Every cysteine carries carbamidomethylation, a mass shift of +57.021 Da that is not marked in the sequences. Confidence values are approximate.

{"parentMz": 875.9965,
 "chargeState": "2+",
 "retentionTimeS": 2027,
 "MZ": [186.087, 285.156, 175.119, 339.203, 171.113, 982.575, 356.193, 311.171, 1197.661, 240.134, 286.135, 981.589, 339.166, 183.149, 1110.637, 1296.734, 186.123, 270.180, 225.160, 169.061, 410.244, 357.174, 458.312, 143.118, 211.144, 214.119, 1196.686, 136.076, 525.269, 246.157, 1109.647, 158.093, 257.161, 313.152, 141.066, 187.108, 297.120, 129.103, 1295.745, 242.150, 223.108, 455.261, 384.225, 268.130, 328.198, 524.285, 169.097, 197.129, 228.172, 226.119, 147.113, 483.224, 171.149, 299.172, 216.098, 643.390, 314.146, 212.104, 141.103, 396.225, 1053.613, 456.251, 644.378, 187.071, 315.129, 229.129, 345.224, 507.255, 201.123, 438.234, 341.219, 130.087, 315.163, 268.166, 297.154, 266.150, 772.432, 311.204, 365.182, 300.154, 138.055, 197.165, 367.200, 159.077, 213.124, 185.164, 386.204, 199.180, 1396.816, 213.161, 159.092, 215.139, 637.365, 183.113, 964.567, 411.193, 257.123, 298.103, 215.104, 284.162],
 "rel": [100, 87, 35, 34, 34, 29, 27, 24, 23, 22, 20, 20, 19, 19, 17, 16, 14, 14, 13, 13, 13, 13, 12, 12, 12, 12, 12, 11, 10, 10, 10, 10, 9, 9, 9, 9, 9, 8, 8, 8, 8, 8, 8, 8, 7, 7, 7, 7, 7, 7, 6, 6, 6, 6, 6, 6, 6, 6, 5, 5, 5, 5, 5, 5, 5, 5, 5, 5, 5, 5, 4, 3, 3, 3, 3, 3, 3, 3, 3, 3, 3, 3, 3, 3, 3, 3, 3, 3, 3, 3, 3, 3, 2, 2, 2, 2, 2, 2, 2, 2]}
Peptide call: ANVAVVSGAPLQ[+0.9840]GQLVAR (confidence 0.65); ANVAVVSGAPLQGQ[+0.9840]LVAR (confidence 0.35)
The fragments leave the site open.
Protein: Syntenin-1 (SDCBP, O00560); Location: 68-85; Protein's organism: Homo sapiens; Observed mass: 1749.978 Da
Assignments under the best match: 175.119 (y1), 246.157 (y2), 345.224 (y3), 458.312 (y4), 643.390 (y6), 772.432 (y7), 982.575 (y9), 1053.613 (y10), 1110.637 (y11), 1197.661 (y12), 1296.734 (y13), 186.087 (b2), 285.156 (b3), 356.193 (b4), 455.261 (b5), 229.129 (y2-NH3), 328.198 (y3-NH3), 169.061 (b2-NH3), 268.130 (b3-NH3), 339.166 (b4-NH3), 438.234 (b5-NH3), 158.093 (a2), 257.161 (a3), 141.103 (int. AP-CO), 143.118 (int. VA-CO), 159.077 (int. Q[+0.9840]G-CO), 169.097 (int. AP), 171.113 (int. VA), 183.149 (int. PL-CO), 185.164 (int. LV-CO), 186.123 (int. NV-CO), 187.071 (int. Q[+0.9840]G), 187.108 (int. VS), 211.144 (int. PL), 213.161 (int. LV), 214.119 (int. NV), 216.098 (int. SGA), 226.119 (int. GAP), 242.150 (int. QL), 270.180 (int. VAV), 299.172 (int. GQL), 300.154 (int. LQ[+0.9840]G), 313.152 (int. SGAP), 315.129 (int. Q[+0.9840]GQ), 339.203 (int. GAPL), 341.219 (int. QLV), 384.225 (int. NVAV), 525.269 (int. PLQ[+0.9840]GQ)

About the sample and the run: The sample was prepared from Homo sapiens. Experimental condition: material: urinary exosomes. Digestion of the proteins employed trypsin. Spectra were acquired by HCD fragmentation.